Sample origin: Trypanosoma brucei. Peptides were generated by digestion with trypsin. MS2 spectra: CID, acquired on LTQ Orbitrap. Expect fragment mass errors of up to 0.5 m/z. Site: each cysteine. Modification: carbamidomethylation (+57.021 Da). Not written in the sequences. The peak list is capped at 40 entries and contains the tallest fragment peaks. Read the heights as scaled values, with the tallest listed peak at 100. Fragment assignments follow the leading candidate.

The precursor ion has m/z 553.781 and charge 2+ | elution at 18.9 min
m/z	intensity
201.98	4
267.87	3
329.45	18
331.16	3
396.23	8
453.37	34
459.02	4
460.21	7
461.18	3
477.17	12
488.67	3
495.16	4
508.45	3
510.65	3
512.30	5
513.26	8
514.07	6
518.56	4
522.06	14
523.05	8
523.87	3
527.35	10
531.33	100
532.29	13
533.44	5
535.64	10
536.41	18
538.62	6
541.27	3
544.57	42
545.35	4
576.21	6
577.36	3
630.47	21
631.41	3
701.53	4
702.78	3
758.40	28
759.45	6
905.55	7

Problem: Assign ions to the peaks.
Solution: b2 (201.98) | b3-H2O (331.16) | y9++ (453.37) | b5-NH3 (460.21) | b5 (477.17) | y5-H2O (513.26) | y5 (531.33) | y5 13C (532.29) | p-H2O++ (544.57) | b6 (576.21) | b6 13C (577.36) | y6 (630.47) | y6 13C (631.41) | y7 (701.53) | y8 (758.40) | y8 13C (759.45) | y9 (905.55)

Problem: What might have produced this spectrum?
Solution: SNM[+15.9949]GAVPSSIK (near certain, 99%)

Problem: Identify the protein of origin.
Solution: Dynamin, putative (Tb03.48K5.290, Q582R3), residues 545 to 555; it is shared, with other genes numbering 1.

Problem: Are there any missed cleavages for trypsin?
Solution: No.